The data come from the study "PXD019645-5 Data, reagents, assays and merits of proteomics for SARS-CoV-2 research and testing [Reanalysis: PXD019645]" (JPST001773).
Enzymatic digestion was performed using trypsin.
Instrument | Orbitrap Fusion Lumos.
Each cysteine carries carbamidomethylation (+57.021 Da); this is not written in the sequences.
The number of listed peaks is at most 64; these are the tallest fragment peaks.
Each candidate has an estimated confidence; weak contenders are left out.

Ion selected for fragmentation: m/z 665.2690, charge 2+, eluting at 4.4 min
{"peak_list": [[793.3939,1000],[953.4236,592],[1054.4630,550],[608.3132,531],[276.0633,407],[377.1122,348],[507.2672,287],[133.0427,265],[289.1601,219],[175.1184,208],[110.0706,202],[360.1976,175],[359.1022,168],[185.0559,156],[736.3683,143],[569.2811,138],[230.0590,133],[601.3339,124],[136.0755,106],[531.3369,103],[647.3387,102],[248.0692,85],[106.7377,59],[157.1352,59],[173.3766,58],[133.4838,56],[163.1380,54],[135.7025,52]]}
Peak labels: 175.1184 -> y1 | 289.1601 -> y2 | 360.1976 -> y3 | 507.2672 -> y4 | 608.3132 -> y5 | 736.3683 -> y6 | 793.3939 -> y7 | 953.4236 -> y8 | 1054.4630 -> y9 | 276.0633 -> b2 | 377.1122 -> b3 | 359.1022 -> b3-H2O | 133.0427 -> a1 | 248.0692 -> a2
Rank 1: CDTCGQTFANR
ID confidence: 99%
Formula: C51H80N18O20S2
Calculated mass: 1328.5238 Da
Share of listed intensity explained: 78%
Bond coverage: 9 of 10
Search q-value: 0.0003
Measured neutral mass: 1328.523 Da